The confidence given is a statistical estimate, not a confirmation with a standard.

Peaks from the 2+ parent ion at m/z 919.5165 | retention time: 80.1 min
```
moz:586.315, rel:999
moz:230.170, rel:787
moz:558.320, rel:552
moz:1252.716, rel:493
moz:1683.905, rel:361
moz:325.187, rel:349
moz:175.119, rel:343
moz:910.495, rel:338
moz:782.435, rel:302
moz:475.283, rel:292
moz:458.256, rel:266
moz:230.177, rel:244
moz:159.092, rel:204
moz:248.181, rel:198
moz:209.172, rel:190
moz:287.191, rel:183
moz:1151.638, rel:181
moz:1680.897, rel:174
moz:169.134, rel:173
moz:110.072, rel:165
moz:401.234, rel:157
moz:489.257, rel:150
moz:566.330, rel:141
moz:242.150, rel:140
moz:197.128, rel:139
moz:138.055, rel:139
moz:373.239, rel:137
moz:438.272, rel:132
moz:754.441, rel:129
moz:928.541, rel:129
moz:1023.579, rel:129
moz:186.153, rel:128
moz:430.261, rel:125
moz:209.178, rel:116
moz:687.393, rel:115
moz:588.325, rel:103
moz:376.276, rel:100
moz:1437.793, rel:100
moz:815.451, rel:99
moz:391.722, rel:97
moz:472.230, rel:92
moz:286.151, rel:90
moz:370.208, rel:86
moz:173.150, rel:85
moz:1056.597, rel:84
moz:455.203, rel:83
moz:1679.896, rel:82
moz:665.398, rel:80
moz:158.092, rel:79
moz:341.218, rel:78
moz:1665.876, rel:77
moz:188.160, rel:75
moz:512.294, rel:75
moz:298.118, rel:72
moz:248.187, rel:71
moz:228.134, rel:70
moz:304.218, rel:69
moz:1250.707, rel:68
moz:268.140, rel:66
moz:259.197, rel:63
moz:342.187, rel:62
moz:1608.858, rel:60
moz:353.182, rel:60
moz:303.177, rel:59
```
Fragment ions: 175.119 y1, 303.177 y2, 489.257 y3, 588.325 y4, 687.393 y5, 815.451 y6, 928.541 y7, 1056.597 y8, 1252.716 y10, 1437.793 y12, 287.191 b1, 401.234 b2, 458.256 b3, 586.315 b4, 782.435 b6, 910.495 b7, 1023.579 b8, 1151.638 b9, 1250.707 b10, 158.092 y1-NH3, 286.151 y2-NH3, 472.230 y3-NH3, 259.197 a1, 373.239 a2, 430.261 a3, 558.320 a4, 754.441 a6, 169.134 PV-CO internal, 197.128 PV internal, 228.134 VQ internal, 242.150 QL internal, 325.187 QPV internal, 341.218 VQL internal, 370.208 QLQ internal, 438.272 PVQL internal, 566.330 PVQLQ internal, 665.398 PVQLQV internal, 159.092 W immonium, 230.170 cleaved tag
Peptide call: [+229.1629]-GNGQPVQLQVVWQR
Reliability: 99%
Other possibilities: none found
PTMs: a TMT 6/10/11-plex tag on the N-terminus | Elemental formula: C79[13C]4H133N24[15N]O22 | Calculated monoisotopic mass: 1837.0162 Da | Precursor mass error: +1.2 ppm | Bond coverage: 12 of 13 | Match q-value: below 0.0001 | Source protein: Exosome complex component 10 (EXOSC10, Q01780) | Residues: 459-472 | Species: Homo sapiens

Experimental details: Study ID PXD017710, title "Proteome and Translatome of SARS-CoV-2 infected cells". The biological source of the sample is Homo sapiens. Proteolytic enzyme: trypsin. How were the spectra acquired? On Q Exactive HF, using HCD.